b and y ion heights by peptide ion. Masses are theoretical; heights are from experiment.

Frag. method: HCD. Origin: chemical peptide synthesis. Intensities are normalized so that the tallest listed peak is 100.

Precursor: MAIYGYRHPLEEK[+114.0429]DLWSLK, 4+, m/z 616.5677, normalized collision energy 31
147.113:71.0 y1+
203.085:100.0 b2+
260.197:32.0 y2+
316.169:22.0 b3+
347.229:71.0 y3+
496.742:4.0 b8++
533.308:71.0 y4+
646.392:48.0 y5+
662.346:11.0 y15+++
666.332:14.0 b11++
716.701:55.0 y16+++
730.853:10.0 b12++
736.393:40.0 y11++
754.395:26.0 y17+++
761.419:51.0 y6+
778.074:31.0 y18+++
804.923:6.0 y12++
851.922:8.0 b13++
855.418:13.0 b7+
909.436:17.0 b14++
964.505:19.0 y14++
992.477:27.0 b8+
993.016:59.0 y15++
1003.557:13.0 y7+
1074.547:71.0 y16++
1132.600:11.0 y8+

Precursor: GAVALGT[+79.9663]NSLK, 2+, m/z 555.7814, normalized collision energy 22
129.066:3.0 b2+
147.113:21.0 y1+
228.134:60.0 b3+
260.197:4.0 y2+
299.171:58.0 b4+
347.229:5.0 y3+
406.699:6.0 y7++
412.255:45.0 b5+
442.218:23.0 y8++
461.272:5.0 y4+
469.277:5.0 b6+
491.752:43.0 y9++
527.271:27.0 y10++
642.286:4.0 y5+
699.307:100.0 y6+
812.391:90.0 y7+
851.366:4.0 b9+
883.428:97.0 y8+
964.450:6.0 b10+
982.497:7.0 y9+

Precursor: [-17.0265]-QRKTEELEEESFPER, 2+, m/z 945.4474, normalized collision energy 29
175.119:100.0 y1+
268.140:66.0 b2+
396.235:18.0 b3+
401.214:36.0 y3+
548.283:15.0 y4+
626.326:36.0 b5+
635.315:76.0 y5+
755.368:26.0 b6+
764.357:49.0 y6+
893.400:54.0 y7+
997.495:52.0 b8+
1022.443:30.0 y8+
1126.537:32.0 b9+
1135.527:60.0 y9+
1255.580:64.0 b10+
1264.569:29.0 y10+
1489.681:47.0 b12+
1494.659:23.0 y12+
1622.754:26.0 y13+
1715.776:27.0 b14+

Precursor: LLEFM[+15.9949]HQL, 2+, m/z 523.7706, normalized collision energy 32
132.102:15.0 y1+
227.175:75.0 b2+
260.160:11.0 y2+
346.165:5.0 y5++
356.218:10.0 b3+
397.219:69.0 y3+
458.223:3.0 b7++
467.229:5.0 y7++
544.255:23.0 y4+
691.323:52.0 y5+
820.366:100.0 y6+
915.439:3.0 b7+
933.450:32.0 y7+